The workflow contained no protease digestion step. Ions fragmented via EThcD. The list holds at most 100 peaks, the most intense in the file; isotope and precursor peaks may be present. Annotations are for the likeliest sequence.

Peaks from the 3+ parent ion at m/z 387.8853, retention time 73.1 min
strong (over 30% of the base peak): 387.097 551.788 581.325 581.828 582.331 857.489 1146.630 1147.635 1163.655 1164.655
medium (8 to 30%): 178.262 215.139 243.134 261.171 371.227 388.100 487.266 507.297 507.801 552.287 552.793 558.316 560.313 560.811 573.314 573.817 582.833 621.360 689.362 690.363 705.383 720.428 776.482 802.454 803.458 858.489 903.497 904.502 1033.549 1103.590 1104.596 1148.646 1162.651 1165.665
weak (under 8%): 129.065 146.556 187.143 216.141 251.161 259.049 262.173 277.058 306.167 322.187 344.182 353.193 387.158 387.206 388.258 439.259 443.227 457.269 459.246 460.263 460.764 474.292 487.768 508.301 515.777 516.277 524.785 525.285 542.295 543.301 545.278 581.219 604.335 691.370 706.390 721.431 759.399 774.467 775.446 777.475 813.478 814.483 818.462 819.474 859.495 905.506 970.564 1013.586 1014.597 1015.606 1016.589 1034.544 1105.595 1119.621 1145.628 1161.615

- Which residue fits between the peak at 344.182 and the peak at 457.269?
  A difference of 113.087 is observed; it matches leucine or isoleucine (L/I), residue mass 113.084.

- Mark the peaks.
  322.19 -> y2, 459.25 -> y3, 558.32 -> y4, 705.38 -> y5, 353.19 -> y5^2, 818.46 -> y6, 460.26 -> y7^2, 524.79 -> y8^2, 306.17 -> z2, 443.23 -> z3, 542.30 -> z4, 689.36 -> z5, 802.45 -> z6, 903.50 -> z7, 243.13 -> b2, 344.18 -> b3, 457.27 -> b4, 604.34 -> b5, 474.29 -> c4, 621.36 -> c5, 720.43 -> c6, 857.49 -> c7, 1013.59 -> c8, 507.30 -> c8^2, 515.78 -> y8-H2O^2, 543.30 -> z4+H, 803.46 -> z6+H, 904.50 -> z7+H, 1033.55 -> z8+H, 439.26 -> b4-H2O, 215.14 -> a2, 581.33 -> parent^2, 216.14 -> a2+i, 460.76 -> y7^2+i, 507.80 -> c8^2+i, 508.30 -> c8^2+2i, 516.28 -> y8-H2O^2+i, 525.29 -> y8^2+i, 690.36 -> z5+i, 691.37 -> z5+2i, 706.39 -> y5+i, 721.43 -> c6+i, 858.49 -> c7+i, 859.50 -> c7+2i, 905.51 -> z7+H+i, 1034.54 -> z8+H+i

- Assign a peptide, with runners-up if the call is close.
  LETLFVHRF, 0.99